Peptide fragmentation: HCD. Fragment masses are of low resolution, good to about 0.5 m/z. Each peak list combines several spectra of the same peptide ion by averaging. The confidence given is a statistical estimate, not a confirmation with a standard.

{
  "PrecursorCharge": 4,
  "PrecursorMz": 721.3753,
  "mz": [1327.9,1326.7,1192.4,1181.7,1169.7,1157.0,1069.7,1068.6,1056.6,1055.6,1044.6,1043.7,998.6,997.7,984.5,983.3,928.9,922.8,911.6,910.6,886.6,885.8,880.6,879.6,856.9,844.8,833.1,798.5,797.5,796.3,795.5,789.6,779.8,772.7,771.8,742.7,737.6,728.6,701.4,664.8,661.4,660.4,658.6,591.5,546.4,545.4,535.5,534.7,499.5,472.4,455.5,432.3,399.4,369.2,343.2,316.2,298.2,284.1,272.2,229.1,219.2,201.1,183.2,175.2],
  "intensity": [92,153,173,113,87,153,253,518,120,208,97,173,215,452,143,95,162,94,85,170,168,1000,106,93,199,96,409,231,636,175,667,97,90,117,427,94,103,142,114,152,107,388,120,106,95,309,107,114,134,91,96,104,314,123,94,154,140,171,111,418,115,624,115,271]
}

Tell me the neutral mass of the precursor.
The expression (m/z − 1.00728) × 4 evaluates to 2881.472 Da.

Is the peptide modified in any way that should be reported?
None.

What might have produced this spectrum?
  VESALASAARPFAPADFLASLHDLAADR (confidence 99%)

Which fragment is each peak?
175.2 (y(1)) | 201.1 (a(2)) | 229.1 (b(2)) | 272.2 (y(2)-H2O) | 298.2 (b(3)-H2O) | 316.2 (b(3)) | 343.2 (y(3)-H2O) | 369.2 (b(4)-H2O) | 399.4 (y(7)++) | 432.3 (y(4)) | 499.5 (y(9)++) | 545.4 (y(5)) | 546.4 (y(5) iso1) | 591.5 (y(11)++) | 658.6 (b(7)) | 660.4 (y(6)) | 661.4 (y(6) iso1) | 701.4 (a(8)) | 742.7 (y(21)+++) | 771.8 (y(22)+++) | 795.5 (y(23)+++) | 797.5 (y(7)) | 798.5 (y(7) iso1) | 833.1 (y(24)+++ or y(16)-H2O++) | 856.9 (y(25)+++) | 885.8 (y(26)+++) | 910.6 (y(8)) | 911.6 (y(8) iso1) | 928.9 (y(27)+++) | 997.7 (y(9)) | 998.6 (y(9) iso1) | 1043.7 (b(21)++) | 1068.6 (y(10)) | 1069.7 (y(10) iso1) | 1157.0 (y(22)++) | 1169.7 (b(23)++) | 1181.7 (y(11)) | 1192.4 (y(23)++)

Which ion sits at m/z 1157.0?
Ion: y(22)++. m/z: 1157.0. Corresponds to the last 22 residues (SAARPFAPADFLASLHDLAADR), charge 2+.

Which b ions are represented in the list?
b2, b3, b7, b21 and b23.

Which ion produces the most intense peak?
m/z 885.8 is y(26)+++: the last 26 residues (SALASAARPFAPADFLASLHDLAADR), charge 3+.

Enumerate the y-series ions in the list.
y1, y4, y5, y6, y7, y8, y9, y10, y11, y21, y22, y23, y25, y26 and y27.